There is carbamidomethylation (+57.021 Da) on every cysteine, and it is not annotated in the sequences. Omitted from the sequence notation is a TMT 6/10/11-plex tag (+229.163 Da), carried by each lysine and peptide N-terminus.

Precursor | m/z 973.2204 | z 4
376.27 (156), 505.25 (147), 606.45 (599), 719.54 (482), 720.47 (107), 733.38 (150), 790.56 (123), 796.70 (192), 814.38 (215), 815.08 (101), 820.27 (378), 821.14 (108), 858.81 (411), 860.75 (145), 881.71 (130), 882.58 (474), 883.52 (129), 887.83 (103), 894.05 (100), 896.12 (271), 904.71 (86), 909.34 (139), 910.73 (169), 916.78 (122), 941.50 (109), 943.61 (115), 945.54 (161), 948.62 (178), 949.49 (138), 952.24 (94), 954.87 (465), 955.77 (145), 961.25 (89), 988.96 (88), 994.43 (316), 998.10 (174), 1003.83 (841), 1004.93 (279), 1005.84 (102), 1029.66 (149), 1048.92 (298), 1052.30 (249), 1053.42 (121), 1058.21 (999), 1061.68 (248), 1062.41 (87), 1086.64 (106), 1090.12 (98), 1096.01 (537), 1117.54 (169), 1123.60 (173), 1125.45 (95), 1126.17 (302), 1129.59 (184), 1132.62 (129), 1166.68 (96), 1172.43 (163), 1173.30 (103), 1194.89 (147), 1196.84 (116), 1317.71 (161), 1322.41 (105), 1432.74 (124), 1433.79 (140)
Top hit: EVCDGWSLANHEYFALQHADSSNFYITEK [secure]
Modifications: only the fixed ones | Calculated monoisotopic mass: 3888.8459 Da
Peak assignments: {"376.27": "y(1)", "505.25": "y(2)", "606.45": "y(3)", "719.54": "y(4)", "882.58": "y(5)", "1029.66": "y(6)", "1317.71": "y(9)", "1432.74": "y(10)", "941.50": "y(14)++", "1196.84": "y(18)++", "1322.41": "y(20)++", "733.38": "b(4)", "790.56": "b(5)", "896.12": "b(13)++", "1061.68": "b(16)++", "796.70": "b(18)+++", "820.27": "b(19)+++", "858.81": "b(20)+++", "916.78": "b(22)+++", "954.87": "b(23)+++", "1003.83": "b(24)+++", "1058.21": "b(25)+++", "1129.59": "b(27)+++", "720.47": "y(4) isotope", "883.52": "y(5) isotope"}

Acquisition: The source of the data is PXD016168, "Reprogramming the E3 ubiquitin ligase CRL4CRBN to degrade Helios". The sample under study is from Homo sapiens. Sample conditions: run type: fraction series; strain: Jurkat; material: cells; health: T-cell acute lymphoblastic leukemia cell line; time: 4 hours; tmt channels: vehicle (DMSO) x3, ALV1 1 µM, ALV2 1 µM; fraction: 8. The protease used was trypsin. Fragmentation by CID; spectra measured on Orbitrap Fusion Lumos. The fragment scans are low resolution (about ±0.5 m/z).